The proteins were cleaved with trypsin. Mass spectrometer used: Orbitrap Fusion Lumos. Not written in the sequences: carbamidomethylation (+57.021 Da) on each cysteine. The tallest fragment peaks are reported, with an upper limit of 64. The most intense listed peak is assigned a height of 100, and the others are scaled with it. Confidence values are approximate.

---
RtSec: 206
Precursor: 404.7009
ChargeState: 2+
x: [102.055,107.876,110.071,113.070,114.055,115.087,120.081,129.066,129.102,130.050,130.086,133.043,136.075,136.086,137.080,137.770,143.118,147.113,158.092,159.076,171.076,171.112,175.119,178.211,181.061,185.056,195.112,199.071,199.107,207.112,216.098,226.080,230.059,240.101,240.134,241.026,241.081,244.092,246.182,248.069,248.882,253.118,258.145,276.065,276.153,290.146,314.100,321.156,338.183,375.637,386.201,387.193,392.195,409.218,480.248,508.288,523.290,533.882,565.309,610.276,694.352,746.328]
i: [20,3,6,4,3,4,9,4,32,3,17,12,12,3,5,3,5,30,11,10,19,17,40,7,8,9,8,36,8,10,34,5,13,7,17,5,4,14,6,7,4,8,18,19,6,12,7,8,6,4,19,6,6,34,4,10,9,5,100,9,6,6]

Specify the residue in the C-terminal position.
It is arginine (R).

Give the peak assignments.
175.119 -> y1+ +R | 338.183 -> y2+ +Y | 409.218 -> y3+ +A | 508.288 -> y4+ +V | 565.309 -> y5+ +G | 244.092 -> b2+ +DQ | 158.092 -> y1-NH3+ | 321.156 -> y2-NH3+ | 392.195 -> y3-NH3+ | 226.080 -> b2-H2O+ | 216.098 -> a2+ | 136.075 -> immonium Y

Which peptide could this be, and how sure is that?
{"DQGVAYR": 0.98}

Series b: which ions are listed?
b2.

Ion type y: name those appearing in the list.
y1, y2, y3, y4 and y5.